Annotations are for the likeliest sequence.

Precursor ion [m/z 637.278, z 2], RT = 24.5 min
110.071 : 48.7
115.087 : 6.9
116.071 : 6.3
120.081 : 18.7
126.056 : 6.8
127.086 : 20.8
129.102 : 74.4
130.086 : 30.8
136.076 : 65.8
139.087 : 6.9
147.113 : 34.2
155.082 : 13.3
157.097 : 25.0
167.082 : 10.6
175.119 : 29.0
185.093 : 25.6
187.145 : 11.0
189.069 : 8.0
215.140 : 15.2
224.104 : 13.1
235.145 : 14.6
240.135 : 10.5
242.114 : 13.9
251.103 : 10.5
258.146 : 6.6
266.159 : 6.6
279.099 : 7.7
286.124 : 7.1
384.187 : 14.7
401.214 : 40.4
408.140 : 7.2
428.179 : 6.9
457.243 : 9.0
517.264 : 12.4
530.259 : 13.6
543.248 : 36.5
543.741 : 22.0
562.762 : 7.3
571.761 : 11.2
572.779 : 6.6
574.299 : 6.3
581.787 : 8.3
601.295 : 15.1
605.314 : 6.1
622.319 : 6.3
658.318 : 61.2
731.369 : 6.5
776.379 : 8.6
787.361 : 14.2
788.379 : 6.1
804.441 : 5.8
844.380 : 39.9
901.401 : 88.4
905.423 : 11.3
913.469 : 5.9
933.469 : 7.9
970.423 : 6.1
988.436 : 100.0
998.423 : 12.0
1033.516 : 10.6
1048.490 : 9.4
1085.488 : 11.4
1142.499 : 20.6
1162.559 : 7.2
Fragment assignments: 175.119 = y1 | 401.214 = y3 | 530.259 = y4 | 601.295 = y5 | 658.318 = y6 | 787.361 = y7 | 844.380 = y8 | 901.401 = y9 | 988.436 = y10 | 1085.488 = y11 | 543.248 = y11^2 | 1142.499 = y12 | 571.761 = y12^2 | 189.069 = b2 | 286.124 = b3 | 384.187 = y3-17 | 970.423 = y10-18 | 127.086 = internal GP-28 | 155.082 = internal GP | 157.097 = internal PS-28 | 167.082 = internal PS-18 | 185.093 = internal PS | 224.104 = internal GPS-18 | 242.114 = internal GPS | 428.179 = internal PSGGE
Putative peptide: MGPSGGEGAEPER, 99%
Modified residues: none | Elemental formula: C50H80N16O21S | Calculated monoisotopic mass: 1272.5405 Da | Bonds covered: 11 of 12 | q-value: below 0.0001 | Neutral mass: 1272.541 Da | Residues whose order the peaks leave open: P11-E12

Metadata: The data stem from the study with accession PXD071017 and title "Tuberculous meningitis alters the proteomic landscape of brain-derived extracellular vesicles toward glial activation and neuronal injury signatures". The sample comes from Oryctolagus cuniculus. Conditions of this sample: material: brain-derived extracellular vesicles. Cleavage enzyme: trypsin. Instrument: Orbitrap Exploris 240.